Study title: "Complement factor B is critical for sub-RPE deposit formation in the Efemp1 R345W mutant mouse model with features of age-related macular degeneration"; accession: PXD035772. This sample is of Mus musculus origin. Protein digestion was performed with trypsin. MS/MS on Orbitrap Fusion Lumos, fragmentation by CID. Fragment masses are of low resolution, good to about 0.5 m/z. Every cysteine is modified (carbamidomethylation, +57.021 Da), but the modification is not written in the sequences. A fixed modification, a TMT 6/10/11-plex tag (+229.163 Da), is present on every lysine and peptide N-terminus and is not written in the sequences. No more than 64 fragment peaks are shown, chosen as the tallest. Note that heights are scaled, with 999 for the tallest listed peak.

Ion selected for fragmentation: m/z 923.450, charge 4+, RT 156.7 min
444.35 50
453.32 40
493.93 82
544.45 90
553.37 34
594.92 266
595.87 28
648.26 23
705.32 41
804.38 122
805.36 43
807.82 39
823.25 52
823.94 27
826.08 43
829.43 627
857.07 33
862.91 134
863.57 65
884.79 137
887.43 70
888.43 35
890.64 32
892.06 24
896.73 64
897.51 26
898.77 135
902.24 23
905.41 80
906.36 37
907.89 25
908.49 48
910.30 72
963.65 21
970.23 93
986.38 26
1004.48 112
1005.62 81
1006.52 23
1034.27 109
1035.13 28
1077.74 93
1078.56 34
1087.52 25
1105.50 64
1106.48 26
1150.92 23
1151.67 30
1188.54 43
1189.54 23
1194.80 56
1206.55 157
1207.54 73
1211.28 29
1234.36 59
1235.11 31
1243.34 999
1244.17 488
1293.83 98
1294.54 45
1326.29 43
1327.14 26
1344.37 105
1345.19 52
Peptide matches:
* CEEGVTVTTPSM[Oxidation]SGAGSYLALPALTNM[Oxidation]HHELR | 90%
Mods: oxidation on M12 and oxidation on M27
Chemical formula: C153[13C]4H253N42[15N]O53S3
Share of listed intensity explained: 55%
Bond coverage: 10 of 31
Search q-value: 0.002
Explained peaks: 1243.34 y23²⁺, 829.43 y23³⁺, 1206.55 b9, 862.91 y24³⁺, 804.38 b5, 1004.48 b7, 1034.27 y19²⁺, 1344.37 y25²⁺, 1293.83 y24²⁺, 970.23 y17²⁺, 1077.74 y20²⁺, 1207.54 b9 iso1, 887.43 b6-H2O, 1105.50 b8, 1194.80 y22²⁺, 1188.54 b9-H2O, 805.36 b5 iso1, 705.32 b4, 888.43 b6-H2O iso1, 1106.48 b8 iso1, 1189.54 b9-H2O iso1, 648.26 b3